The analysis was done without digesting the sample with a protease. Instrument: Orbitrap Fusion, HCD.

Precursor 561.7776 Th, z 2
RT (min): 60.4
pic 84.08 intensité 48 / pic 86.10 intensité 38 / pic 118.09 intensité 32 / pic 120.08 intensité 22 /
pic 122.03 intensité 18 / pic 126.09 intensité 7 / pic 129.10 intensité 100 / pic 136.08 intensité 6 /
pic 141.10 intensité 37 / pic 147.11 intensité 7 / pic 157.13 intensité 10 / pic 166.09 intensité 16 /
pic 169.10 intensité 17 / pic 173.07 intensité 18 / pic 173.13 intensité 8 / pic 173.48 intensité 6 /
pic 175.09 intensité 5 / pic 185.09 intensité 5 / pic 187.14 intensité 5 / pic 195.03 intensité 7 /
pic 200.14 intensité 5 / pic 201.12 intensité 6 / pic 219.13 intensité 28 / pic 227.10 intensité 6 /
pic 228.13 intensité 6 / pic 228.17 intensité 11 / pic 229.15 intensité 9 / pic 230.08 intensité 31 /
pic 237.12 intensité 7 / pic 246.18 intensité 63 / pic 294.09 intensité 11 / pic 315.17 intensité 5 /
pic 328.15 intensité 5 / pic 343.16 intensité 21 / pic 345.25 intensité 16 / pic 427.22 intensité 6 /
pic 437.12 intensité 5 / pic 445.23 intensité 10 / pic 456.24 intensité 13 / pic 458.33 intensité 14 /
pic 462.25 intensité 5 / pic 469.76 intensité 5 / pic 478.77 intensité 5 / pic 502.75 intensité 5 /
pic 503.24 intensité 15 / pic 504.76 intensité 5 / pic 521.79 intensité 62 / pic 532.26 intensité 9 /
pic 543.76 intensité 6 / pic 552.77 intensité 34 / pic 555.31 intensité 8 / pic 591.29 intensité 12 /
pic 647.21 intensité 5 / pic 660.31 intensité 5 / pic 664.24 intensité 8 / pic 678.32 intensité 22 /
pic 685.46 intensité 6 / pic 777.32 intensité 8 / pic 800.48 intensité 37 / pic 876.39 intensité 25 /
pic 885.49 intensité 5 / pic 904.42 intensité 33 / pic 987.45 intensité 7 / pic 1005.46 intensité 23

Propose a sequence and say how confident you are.
KFWESPETV
Match probability: 0.99

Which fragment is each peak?
y(1): 118.09
y(2): 219.13
y(4): 445.23
y(5): 532.26
b(3): 462.25
b(4): 591.29
b(5): 678.32
b(7): 904.42
b(8): 1005.46
b(8)++: 503.24
y(2)-H2O: 201.12
y(4)-H2O: 427.22
b(5)-H2O: 660.31
b(8)-H2O: 987.45
p-H2O++: 552.77
internal PET: 328.15
immonium K-NH3: 84.08
immonium F: 120.08

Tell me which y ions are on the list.
y1, y2, y4 and y5.

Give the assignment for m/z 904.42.
The ion at m/z 904.42 is b(7), corresponding to the first 7 residues (KFWESPE), charge 1+.

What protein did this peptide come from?
SWI/SNF complex subunit SMARCC1 (SMARCC1, Q92922), residues 41 to 49.

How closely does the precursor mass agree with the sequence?
We calculate m/z 561.7769, so the error is +1.2 ppm.